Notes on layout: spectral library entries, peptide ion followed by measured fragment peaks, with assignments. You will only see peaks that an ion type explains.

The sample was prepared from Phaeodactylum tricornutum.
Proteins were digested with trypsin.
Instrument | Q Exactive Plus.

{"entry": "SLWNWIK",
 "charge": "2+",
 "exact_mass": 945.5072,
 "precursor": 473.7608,
 "peaks": [[84.081, 0.06, "immonium K-17"], [86.097, 0.56, "immonium L/I"], [87.056, 0.07, "immonium N"], [129.102, 0.06, "y1-18"], [130.086, 0.05, "y1-17"], [147.112, 0.09, "y1"], [159.091, 0.23, "immonium W"], [173.128, 1.00, "a2"], [201.122, 0.10, "b2"], [260.196, 0.05, "y2"], [272.174, 0.06, "int(LW-28)"], [273.134, 0.02, "int(WN-28)"], [300.169, 0.01, "int(LW)"], [301.128, 0.23, "int(WN)"], [414.211, 0.01, "int(LWN)"], [446.275, 0.08, "y3"], [487.206, 0.13, "int(WNW)"], [543.296, 0.01, "y4-17"], [560.319, 0.07, "y4"], [729.366, 0.01, "y5-17"], [746.393, 0.15, "y5"]]}
Match confidence: 0.99

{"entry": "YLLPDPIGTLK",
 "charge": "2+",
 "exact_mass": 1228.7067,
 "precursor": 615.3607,
 "peaks": [[86.097, 1.00, "immonium L/I"], [129.102, 0.26, "y1-18"], [130.086, 0.06, "y1-17"], [136.075, 0.75, "immonium Y"], [147.112, 0.10, "y1"], [159.076, 0.04, "int(GT)"], [183.149, 0.08, "int(LP-28)"], [185.092, 0.07, "int(PD-28)"], [211.144, 0.06, "int(LP)"], [213.086, 0.11, "int(PD)"], [249.159, 0.80, "a2"], [277.154, 0.61, "b2"], [369.213, 0.04, "int(PIGT)"], [418.266, 0.07, "y4"], [420.743, 0.12, "y8^2+"], [581.291, 0.04, "int(PDPIGT)"], [610.390, 0.05, "y6-18"], [628.401, 0.47, "y6"], [743.428, 0.06, "y7"], [840.480, 0.36, "y8"], [953.573, 0.08, "y9"]]}
Match confidence: 0.99

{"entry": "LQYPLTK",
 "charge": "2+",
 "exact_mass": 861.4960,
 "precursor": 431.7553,
 "peaks": [[70.066, 0.17, "immonium P"], [74.061, 0.05, "immonium T"], [84.045, 0.07, "immonium Q-17"], [84.081, 0.21, "immonium K-17"], [86.097, 1.00, "immonium L/I"], [101.071, 0.07, "immonium Q"], [101.107, 0.02, "immonium K"], [129.102, 0.24, "y1-18"], [130.086, 0.09, "y1-17"], [136.075, 0.13, "immonium Y"], [147.112, 0.16, "y1"], [225.122, 0.03, "b2-17"], [242.149, 0.05, "b2"], [248.159, 0.05, "y2"], [458.297, 0.06, "y4"], [621.360, 0.04, "y5"]]}
Match confidence: 0.85

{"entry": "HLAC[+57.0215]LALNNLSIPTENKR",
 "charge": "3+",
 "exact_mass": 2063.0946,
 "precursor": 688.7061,
 "peaks": [[157.133, 0.09, "int(LA-28)"], [173.128, 0.06, "int(LS-28)"], [175.118, 0.23, "y1"], [185.127, 0.08, "int(LA)"], [200.138, 0.04, "int(LN-28)"], [201.123, 0.06, "int(LS)"], [204.079, 0.04, "int(AC[+57.0215]-28)"], [223.154, 0.11, "a2"], [228.133, 0.07, "int(LN)"], [229.092, 0.06, "int(NN)"], [232.074, 0.08, "int(AC[+57.0215])"], [251.149, 0.16, "b2"], [333.669, 0.04, "b6^2+"], [342.176, 0.03, "int(LNN)"], [345.156, 0.05, "int(LAC[+57.0215])"], [372.701, 0.16, "y6^2+"], [417.256, 0.08, "y3"], [482.216, 0.07, "b4"], [495.744, 0.04, "b9-17^2+"], [504.254, 0.13, "b9^2+"], [529.274, 0.04, "y4-17"], [546.296, 0.05, "y4"], [560.796, 0.04, "b10^2+"], [570.284, 0.04, "int(PTENK)"], [595.301, 0.15, "b5"], [638.342, 0.04, "a6"], [647.345, 0.09, "y5"], [666.336, 0.36, "b6"], [727.370, 0.07, "y6-17"], [744.397, 1.00, "y6"], [779.420, 0.19, "b7"], [857.481, 0.15, "y7"], [893.464, 0.11, "b8"], [944.512, 0.43, "y8"], [990.482, 0.04, "b9-17"], [1007.503, 0.12, "b9"], [1057.603, 0.05, "y9"], [1171.635, 0.05, "y10"], [1189.610, 0.10, "b11-18"], [1207.625, 0.04, "b11"], [1285.671, 0.04, "y11"]]}
Match confidence: 0.99

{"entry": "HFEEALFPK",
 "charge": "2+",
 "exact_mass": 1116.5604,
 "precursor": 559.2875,
 "peaks": [[120.080, 0.53, "immonium F"], [129.102, 0.75, "y1-18"], [130.086, 0.15, "y1-17"], [147.112, 0.34, "y1"], [226.154, 0.22, "y2-18"], [244.164, 1.00, "y2"], [257.138, 0.23, "a2"], [285.133, 0.34, "b2"], [330.127, 0.05, "int(EEA)"], [391.232, 0.14, "y3"], [396.163, 0.09, "b3-18"], [477.194, 0.07, "int(FEEA)"], [543.219, 0.05, "b4"], [614.253, 0.22, "b5"], [699.343, 0.14, "a6"], [727.334, 0.36, "b6"], [833.429, 0.17, "y7"], [874.407, 0.19, "b7"], [980.504, 0.14, "y8"]]}
Match confidence: 0.99